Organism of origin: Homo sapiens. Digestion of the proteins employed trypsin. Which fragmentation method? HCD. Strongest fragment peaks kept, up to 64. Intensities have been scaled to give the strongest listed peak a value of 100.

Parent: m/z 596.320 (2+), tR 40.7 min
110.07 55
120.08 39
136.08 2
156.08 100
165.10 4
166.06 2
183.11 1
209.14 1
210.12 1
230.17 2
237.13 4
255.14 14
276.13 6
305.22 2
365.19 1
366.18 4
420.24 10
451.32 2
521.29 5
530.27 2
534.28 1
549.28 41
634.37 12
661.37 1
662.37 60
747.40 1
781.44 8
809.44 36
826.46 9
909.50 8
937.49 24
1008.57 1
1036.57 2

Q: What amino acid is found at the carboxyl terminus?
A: Histidine [H].

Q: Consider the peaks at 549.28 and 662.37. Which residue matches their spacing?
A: Difference 113.09, in line with leucine or isoleucine (L/I) (residue mass 113.08).

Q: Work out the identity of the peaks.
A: y1 +H 156.08; y2 +V 255.14; y4 +FQ 530.27; b1 +[TMTpro]-D 420.24; b2 +E 549.28; b3 +I 662.37; b4 +F 809.44; b5 +Q 937.49; b6 +V 1036.57; y2-18 237.13; y3-18 365.19; y3-17 366.18; a2 521.29; a3 634.37; a4 781.44; a5 909.50; a6 1008.57; internal-FQ 276.13; imm(H) 110.07; imm(F) 120.08; tag ion 305.22

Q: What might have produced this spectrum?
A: [TMTpro]-DEIFQVH
Assignment confidence: confident

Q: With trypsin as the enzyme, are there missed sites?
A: None present.

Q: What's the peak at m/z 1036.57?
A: The peak at m/z 1036.57 comes from b6, that is, the first 6 residues (DEIFQV), charge 1+.

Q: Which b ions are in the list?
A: b1, b2, b3, b4, b5 and b6.

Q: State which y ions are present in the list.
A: y1, y2 and y4.